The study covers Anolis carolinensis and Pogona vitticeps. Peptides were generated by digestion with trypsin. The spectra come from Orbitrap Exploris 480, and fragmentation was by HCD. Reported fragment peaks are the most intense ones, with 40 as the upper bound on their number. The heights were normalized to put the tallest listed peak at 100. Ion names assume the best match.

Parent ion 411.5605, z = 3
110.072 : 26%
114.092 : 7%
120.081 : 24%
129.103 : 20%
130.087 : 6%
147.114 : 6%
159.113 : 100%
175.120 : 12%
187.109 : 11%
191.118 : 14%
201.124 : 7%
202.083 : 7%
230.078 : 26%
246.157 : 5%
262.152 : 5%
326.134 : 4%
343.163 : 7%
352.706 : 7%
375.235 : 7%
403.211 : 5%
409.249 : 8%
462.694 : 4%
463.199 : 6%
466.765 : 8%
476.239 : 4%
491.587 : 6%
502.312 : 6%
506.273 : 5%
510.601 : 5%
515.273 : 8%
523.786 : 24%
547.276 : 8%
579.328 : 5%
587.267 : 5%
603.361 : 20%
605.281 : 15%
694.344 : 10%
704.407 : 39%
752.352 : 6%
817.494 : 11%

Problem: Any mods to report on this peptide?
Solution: None.

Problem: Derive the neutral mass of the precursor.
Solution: Mass (neutral) 1231.660 Da, computed as (m/z − 1.00728) × 3.

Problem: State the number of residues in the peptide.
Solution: Its length is 11 residues.

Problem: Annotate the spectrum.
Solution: 159.113: a_2, 175.120: y_1, 187.109: b_2, 202.083: int. ND-CO, 230.078: int. ND, 246.157: y_2, 343.163: int. NDL, 352.706: y_6 2+, 409.249: y_7 2+, 466.765: y_8 2+, 502.312: y_4, 515.273: y_9-NH3 2+, 523.786: y_9 2+, 603.361: y_5, 704.407: y_6, 817.494: y_7

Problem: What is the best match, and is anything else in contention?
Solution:
* SVNDLTTQKAR (99%)

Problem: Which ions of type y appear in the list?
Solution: y1, y2, y4, y5, y6, y7, y8 and y9.

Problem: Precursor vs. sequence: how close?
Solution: The calculated m/z is 411.5580, so the error is +6.2 ppm.

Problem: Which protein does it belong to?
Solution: Myosin-3 (LOC110075072, A0ABM5FM89, Pogona vitticeps), residues 1308 to 1318.

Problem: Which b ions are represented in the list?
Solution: b2.